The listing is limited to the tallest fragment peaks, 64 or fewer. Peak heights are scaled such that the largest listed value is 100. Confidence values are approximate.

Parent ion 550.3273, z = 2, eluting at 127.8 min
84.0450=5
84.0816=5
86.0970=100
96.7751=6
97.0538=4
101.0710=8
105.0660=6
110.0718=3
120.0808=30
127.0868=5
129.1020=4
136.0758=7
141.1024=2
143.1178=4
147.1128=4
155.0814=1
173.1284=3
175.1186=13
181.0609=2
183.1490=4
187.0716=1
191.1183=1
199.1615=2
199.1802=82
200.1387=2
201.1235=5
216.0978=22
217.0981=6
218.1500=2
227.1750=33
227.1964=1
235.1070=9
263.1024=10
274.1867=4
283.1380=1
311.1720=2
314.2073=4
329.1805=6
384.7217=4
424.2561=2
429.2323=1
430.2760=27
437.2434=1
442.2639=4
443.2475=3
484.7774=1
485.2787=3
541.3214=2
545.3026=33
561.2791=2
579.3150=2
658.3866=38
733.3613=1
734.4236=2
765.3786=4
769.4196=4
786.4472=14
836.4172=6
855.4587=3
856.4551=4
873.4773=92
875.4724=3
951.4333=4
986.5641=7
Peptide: LLSQIDGVVR 99%
PTMs: none
Monoisotopic mass: 1098.6397 Da
Precursor error: +0.3 ppm
Explained intensity: 77%
Bond coverage: 8 of 9
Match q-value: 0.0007
What each peak is: 175.1186 is y1, 274.1867 is y2, 430.2760 is y4, 545.3026 is y5, 658.3866 is y6, 786.4472 is y7, 873.4773 is y8, 437.2434 is y8^2, 986.5641 is y9, 227.1750 is b2, 314.2073 is b3, 442.2639 is b4, 769.4196 is y7-NH3, 384.7217 is y7-H2O^2, 855.4587 is y8-H2O, 856.4551 is y8-NH3, 484.7774 is y9-H2O^2, 424.2561 is b4-H2O, 199.1802 is a2, 541.3214 is precursor-H2O^2, 173.1284 is int(LS-CO), 201.1235 is int(LS), 216.0978 is int(SQ), 311.1720 is int(LSQ-H2O), 329.1805 is int(LSQ), 84.0450 is immonium Q-NH3, 86.0970 is immonium L/I, 101.0710 is immonium Q

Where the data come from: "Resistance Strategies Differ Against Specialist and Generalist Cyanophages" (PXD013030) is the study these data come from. Recorded for this sample: organism: Synechococcus; treatment: cyanophage infection. Proteins were cut into peptides with trypsin. Data were collected with HCD fragmentation on Q Exactive.